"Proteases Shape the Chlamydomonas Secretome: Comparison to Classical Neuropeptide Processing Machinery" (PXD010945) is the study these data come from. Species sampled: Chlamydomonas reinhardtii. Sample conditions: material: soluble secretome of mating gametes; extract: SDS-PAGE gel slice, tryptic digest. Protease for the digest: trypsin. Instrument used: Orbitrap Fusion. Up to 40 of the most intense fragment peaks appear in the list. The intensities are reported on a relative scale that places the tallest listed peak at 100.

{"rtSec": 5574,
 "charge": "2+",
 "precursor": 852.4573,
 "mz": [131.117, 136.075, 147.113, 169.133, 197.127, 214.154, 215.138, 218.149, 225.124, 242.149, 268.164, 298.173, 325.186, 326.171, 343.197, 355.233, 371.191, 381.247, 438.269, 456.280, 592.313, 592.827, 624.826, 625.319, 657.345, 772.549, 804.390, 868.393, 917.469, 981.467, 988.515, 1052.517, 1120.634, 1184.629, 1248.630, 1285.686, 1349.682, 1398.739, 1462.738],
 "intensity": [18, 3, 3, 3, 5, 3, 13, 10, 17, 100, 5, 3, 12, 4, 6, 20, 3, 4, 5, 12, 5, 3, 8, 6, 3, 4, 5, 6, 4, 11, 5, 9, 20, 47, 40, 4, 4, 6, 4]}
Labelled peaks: 147.113 is y1 +K | 218.149 is y2 +A | 592.313 is y6 | 868.393 is y8 +M(+15.99)E | 981.467 is y9 +L | 1052.517 is y10 +A | 1248.630 is y12 +PV | 624.826 is y12²⁺ | 1349.682 is y13 +T | 1462.738 is y14 +L | 242.149 is b2 +IQ | 355.233 is b3 +L | 456.280 is b4 +T | 804.390 is y8-CH4SO | 917.469 is y9-CH4SO | 988.515 is y10-CH4SO | 1184.629 is y12-CH4SO | 1285.686 is y13-CH4SO | 225.124 is b2-NH3 | 438.269 is b4-H2O | 214.154 is a2 | 169.133 is internal PV-CO | 197.127 is internal PV | 215.138 is internal LT | 268.164 is internal PVA | 298.173 is internal TPV | 325.186 is internal QLT-H2O | 343.197 is internal QLT | 381.247 is internal PVAL
Best match: IQLTPVALM(+15.99)EGM(+15.99)AVAK
Probability correct: 99%
Modified residues: oxidation on M9 and oxidation on M12; Chemical formula: C74H130N18O23S2; Calculated mass: 1702.8998 Da; Error: +0.2 ppm; Explained intensity: 84%; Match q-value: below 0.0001; Source protein: glutathione-disulfide reductase (CHLRE_09g396252v5, A0A2K3DEK4); Protein's organism: Chlamydomonas reinhardtii